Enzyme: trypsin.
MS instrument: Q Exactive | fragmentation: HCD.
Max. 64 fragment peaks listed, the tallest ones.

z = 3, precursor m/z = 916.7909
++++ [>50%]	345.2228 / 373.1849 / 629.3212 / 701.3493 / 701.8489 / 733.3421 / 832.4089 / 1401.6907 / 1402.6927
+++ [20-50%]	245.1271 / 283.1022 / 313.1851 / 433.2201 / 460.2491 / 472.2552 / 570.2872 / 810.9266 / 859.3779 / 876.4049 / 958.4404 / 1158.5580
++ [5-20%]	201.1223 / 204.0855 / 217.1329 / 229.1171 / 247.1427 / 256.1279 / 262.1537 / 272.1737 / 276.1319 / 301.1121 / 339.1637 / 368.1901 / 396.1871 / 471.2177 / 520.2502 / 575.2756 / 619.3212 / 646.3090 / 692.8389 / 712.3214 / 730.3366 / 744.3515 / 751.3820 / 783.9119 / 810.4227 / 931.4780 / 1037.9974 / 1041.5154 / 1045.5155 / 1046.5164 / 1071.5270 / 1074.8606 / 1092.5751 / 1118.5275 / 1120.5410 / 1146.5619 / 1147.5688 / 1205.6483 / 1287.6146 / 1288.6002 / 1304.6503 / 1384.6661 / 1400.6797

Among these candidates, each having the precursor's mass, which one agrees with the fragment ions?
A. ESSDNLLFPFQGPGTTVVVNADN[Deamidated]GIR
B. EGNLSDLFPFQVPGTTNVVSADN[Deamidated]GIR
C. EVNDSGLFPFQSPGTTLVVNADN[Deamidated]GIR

B = EGNLSDLFPFQVPGTTNVVSADN[Deamidated]GIR. Matched b and y ions: 4 for A, 14 for B and 5 for C.

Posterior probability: 99%
Peaks accounted for: int PFQ 373.1849, y3 345.2228, y14 isotope 1402.6927, y8 832.4089, y14 2+ isotope 701.8489, y14 1401.6907, y7 733.3421, y14 2+ 701.3493, b8-NH3 859.3779, y4 460.2491, int PFQV 472.2552, int PGTTNV 570.2872, int NVV 313.1851, b3-H2O 283.1022, b8 876.4049, int FP 245.1271, y13-NH3 1287.6146, b3 301.1121, int FP-CO 217.1329, y9 931.4780, y10 isotope 1046.5164, y14-NH3 2+ 692.8389, b4-H2O 396.1871, y6 646.3090, int LS 201.1223, y10 1045.5155, y5 575.2756, y11 isotope 1147.5688, y11 1146.5619, int PGT 256.1279, int FQ 276.1319, y13 1304.6503, y14-NH3 1384.6661, int PGTTN 471.2177, int DL 229.1171, int FPFQ 520.2502